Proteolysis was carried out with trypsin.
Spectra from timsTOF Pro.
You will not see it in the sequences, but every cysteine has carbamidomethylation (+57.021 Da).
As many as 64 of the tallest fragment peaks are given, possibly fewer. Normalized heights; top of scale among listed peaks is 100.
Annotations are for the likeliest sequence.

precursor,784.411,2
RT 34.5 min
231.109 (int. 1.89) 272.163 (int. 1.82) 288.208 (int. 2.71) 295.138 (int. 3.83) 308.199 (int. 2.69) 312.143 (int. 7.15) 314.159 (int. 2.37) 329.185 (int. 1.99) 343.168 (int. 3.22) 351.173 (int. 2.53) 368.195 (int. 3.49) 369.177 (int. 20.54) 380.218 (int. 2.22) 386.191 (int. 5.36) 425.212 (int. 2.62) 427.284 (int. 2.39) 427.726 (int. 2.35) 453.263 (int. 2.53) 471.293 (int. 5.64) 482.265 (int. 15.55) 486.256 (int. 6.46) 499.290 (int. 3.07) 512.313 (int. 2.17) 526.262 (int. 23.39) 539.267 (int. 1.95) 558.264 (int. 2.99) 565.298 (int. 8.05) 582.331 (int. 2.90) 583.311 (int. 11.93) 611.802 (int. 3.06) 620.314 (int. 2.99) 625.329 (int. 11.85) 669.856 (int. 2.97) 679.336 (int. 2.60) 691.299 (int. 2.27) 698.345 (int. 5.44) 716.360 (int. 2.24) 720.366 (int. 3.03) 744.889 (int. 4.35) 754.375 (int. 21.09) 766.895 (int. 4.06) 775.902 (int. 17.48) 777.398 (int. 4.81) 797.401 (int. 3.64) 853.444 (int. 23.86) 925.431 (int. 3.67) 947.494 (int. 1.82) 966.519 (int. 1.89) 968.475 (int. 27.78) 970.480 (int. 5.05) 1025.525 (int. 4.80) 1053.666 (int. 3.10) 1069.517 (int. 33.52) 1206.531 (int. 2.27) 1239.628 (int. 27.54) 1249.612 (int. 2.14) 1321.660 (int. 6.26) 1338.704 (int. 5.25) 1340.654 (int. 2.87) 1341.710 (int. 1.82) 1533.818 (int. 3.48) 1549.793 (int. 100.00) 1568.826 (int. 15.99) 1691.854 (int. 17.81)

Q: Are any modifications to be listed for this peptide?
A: Nope.

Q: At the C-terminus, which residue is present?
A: Residue: arginine (R).

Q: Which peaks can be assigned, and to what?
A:
425.212  y3 +YSR
526.262  y4 +T
625.329  y5 +V
754.375  y6 +E
853.444  y7 +V
968.475  y8 +D
1069.517  y9 +T
1239.628  y11 +GL
620.314  y11++
1338.704  y12 +V
669.856  y12++
720.366  y13++ +T
329.185  b3 +QTV
499.290  b5 +GL
611.802  y11-NH3++
1321.660  y12-NH3
368.195  b4-H2O
369.177  b4-NH3
482.265  b5-NH3
582.331  b6-H2O
583.311  b6-NH3
698.345  b7-NH3
797.401  b8-NH3
1025.525  b10-NH3
471.293  a5
775.902  precursor-NH3++
272.163  int. GLT

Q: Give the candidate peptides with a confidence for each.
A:
  QTVGLTDVEVTYSR [high]

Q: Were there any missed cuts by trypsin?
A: Count: 0.